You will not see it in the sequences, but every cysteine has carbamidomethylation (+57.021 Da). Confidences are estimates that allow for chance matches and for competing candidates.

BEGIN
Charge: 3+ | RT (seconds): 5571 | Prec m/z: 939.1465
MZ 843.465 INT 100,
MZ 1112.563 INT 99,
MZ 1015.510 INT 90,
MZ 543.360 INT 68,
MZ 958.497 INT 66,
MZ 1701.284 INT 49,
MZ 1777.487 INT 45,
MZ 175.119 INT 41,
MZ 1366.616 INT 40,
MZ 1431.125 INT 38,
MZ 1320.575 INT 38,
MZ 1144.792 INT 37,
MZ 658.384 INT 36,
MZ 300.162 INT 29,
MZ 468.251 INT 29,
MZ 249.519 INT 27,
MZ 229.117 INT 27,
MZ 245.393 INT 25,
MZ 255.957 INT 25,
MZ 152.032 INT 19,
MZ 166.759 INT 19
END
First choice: KFDLWNQLLDLETSPGN(+0.98)GGADAAIIR
Assignment confidence: 90%
Competing matches: none
Modified residues: deamidation on N17; Calculated mass: 2814.4188 Da; Mass error: -0.4 ppm; Explained intensity: 56%; Cleavages seen: 7 of 25; Protein match: rRNA biogenesis protein RRP5 (MMYC01_204735, A0A175W5M5); Protein's organism: Madurella mycetomatis; Precursor neutral mass: 2814.418 Da; Order taken from the database: K1-S14, G18-A20, A22-I25
Assigned peaks: 175.119: y1, 543.360: y5, 658.384: y6, 843.465: y9, 958.497: y10, 1015.510: y11, 1112.563: y12, 229.117: int DL

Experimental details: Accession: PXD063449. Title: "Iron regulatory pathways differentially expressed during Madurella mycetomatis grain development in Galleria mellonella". The sample originates from Madurella mycetomatis. Mycelia grown 7 days in iron-deplete medium, ground in liquid nitrogen, SDS lysis, FASP tryptic digest; 250 ng peptides on Dionex RSLCnano with Q Exactive, 2 h 13 min gradient, Top15 DDA; Proteome Discoverer search. Sample conditions: strain: MM55; material: mycelia; treatment: iron limitation; time: 7 days; medium: iron-deplete yeast nitrogen base with glucose and glutamine, pH 6.5; extract: SDS lysate, FASP tryptic digest. The enzyme used for digestion was trypsin. Measured on Q Exactive (HCD).